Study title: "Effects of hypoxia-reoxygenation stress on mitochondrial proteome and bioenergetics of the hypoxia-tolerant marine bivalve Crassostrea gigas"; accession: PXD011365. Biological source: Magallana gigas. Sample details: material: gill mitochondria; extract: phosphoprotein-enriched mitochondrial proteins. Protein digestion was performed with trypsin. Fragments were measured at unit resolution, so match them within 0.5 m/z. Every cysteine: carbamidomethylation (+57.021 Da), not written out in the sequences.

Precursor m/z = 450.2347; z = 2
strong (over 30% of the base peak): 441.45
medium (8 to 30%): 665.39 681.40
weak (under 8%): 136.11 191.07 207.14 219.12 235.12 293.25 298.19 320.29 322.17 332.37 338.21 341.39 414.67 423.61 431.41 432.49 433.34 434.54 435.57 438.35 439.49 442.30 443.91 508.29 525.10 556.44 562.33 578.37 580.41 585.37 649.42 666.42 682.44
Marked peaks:
y4 580.41
y5 681.40
b2 219.12
b4-H2O 431.41
precursor-H2O^2 441.45
y5 isotope 682.44
Assignment: FATELYR 0.40; alternatively AYSFGINK 0.15